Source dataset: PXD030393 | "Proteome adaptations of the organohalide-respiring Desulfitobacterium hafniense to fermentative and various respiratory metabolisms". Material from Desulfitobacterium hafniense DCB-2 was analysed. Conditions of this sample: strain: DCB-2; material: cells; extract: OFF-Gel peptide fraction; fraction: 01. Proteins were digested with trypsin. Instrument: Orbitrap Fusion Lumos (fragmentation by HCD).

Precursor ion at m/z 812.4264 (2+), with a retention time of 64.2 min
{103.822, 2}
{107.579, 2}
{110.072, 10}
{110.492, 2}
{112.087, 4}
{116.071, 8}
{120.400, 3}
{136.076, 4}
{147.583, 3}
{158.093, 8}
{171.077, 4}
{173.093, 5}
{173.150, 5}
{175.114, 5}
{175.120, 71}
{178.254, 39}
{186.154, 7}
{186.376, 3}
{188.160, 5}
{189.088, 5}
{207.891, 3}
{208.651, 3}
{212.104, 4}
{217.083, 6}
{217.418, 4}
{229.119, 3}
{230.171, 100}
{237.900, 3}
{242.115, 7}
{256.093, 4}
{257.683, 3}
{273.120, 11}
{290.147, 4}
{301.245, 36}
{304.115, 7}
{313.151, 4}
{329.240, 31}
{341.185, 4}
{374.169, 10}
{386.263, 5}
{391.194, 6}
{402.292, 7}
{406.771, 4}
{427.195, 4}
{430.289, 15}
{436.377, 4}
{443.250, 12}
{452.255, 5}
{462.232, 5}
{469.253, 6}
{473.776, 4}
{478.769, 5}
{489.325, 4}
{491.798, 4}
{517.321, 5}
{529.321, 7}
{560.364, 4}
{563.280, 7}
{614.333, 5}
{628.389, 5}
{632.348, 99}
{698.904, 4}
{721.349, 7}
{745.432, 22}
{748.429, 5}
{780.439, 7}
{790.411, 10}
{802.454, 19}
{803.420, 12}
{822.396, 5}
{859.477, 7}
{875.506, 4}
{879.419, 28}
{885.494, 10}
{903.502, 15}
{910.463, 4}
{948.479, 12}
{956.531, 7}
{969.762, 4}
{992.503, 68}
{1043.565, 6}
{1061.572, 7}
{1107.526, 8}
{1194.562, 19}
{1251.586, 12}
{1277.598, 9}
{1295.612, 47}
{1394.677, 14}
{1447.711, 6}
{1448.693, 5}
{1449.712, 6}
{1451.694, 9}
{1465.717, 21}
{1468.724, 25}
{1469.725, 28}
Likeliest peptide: (+229.16)-VTSDIGTASTATDR, firm
PTMs: a TMT 6/10/11-plex tag on the N-terminus
Chemical formula: C63[13C]4H115N18[15N]O27
Error: +4.2 ppm
Matched intensity: 66%
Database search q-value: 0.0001
From protein: Ig domain protein group 2 domain protein (Dhaf_4728, B8FYX1)
Taxon: Desulfitobacterium hafniense
Observed mass: 1622.838 Da
Order not fixed by the main ion series: A8-S9
Assignments: 112.087: Imm-R-NH3, 158.093: y1-NH3, 171.077: TS-H2O internal, 173.093: TA internal, 175.120: y1, 189.088: TS internal, 217.083: TD internal, 229.119: DI internal, 230.171: intact tag, 273.120: y2-NH3, 290.147: y2, 301.245: a1, 304.115: TSD internal, 329.240: b1, 374.169: y3-NH3, 391.194: y3, 402.292: a2, 430.289: b2, 462.232: y4, 489.325: a3, 517.321: b3, 563.280: y5, 614.333: b4-H2O, 632.348: b4, 721.349: y7, 745.432: b5, 802.454: b6, 803.420: parent-H2O^2+, 822.396: y8, 875.506: a7, 879.419: y9, 885.494: b7-H2O, 903.502: b7, 956.531: b8-H2O, 992.503: y10, 1043.565: b9-H2O, 1061.572: b9, 1107.526: y11, 1194.562: y12, 1277.598: y13-H2O, 1295.612: y13